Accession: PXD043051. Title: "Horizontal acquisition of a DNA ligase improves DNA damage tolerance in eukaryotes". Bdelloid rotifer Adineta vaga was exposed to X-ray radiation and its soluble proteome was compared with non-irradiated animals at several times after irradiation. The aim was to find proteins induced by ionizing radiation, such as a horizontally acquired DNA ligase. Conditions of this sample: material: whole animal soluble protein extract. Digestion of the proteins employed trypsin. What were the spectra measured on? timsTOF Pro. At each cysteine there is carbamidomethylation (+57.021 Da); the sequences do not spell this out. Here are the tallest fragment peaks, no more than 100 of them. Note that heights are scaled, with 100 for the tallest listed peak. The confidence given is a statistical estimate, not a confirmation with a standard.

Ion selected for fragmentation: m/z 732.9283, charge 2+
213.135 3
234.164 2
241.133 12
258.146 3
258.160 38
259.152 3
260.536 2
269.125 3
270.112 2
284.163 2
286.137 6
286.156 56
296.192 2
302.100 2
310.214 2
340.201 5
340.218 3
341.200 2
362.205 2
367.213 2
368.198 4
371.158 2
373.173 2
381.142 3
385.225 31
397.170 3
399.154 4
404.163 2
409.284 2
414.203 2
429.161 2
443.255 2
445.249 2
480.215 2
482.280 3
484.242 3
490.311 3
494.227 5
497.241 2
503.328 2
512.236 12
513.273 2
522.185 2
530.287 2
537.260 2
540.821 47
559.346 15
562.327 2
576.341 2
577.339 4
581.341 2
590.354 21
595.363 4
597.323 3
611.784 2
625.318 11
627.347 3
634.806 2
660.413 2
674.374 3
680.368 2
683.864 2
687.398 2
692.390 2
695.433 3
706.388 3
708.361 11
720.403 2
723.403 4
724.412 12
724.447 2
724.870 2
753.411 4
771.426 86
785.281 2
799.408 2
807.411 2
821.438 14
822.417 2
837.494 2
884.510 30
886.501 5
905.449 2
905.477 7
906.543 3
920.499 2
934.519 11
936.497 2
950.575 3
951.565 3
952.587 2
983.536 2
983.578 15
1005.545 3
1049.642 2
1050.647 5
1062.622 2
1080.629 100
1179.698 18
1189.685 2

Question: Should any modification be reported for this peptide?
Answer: None to report.

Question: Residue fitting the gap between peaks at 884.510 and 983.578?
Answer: Observed difference: 99.068. Matching residue: valine (V). Residue mass: 99.068.

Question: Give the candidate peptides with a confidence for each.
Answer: WVVPVLPDGELIK
P(correct): 0.99

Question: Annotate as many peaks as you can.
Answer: 258.160 [a2] | 286.156 [b2] | 302.100 [internal DGE] | 310.214 [internal PVL] | 367.213 [b3-H2O] | 385.225 [b3] | 399.154 [internal PDGE] | 409.284 [internal VPVL] | 482.280 [b4] | 512.236 [internal PDGEL] | 540.821 [y10 2+] | 559.346 [y5] | 581.341 [b5] | 590.354 [y11 2+] | 625.318 [internal PDGELI] | 674.374 [y6] | 724.412 [precursor-NH3 2+] | 753.411 [y7-H2O] | 771.426 [y7] | 884.510 [y8] | 983.578 [y9] | 1062.622 [y10-H2O] | 1080.629 [y10] | 1179.698 [y11]

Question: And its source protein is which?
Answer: ubiquitinyl hydrolase 1 (EDS130_LOCUS35255, A0A815K6B8, Adineta ricciae), residues 93 to 105; it is shared, with other genes numbering 7.

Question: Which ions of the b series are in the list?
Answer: b2, b3, b4 and b5.

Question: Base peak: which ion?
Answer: Identity of m/z 1080.629: y10 - the last 10 residues (PVLPDGELIK), charge 1+.

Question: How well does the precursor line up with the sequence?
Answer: +2.2 ppm, based on a calculated m/z of 732.9267.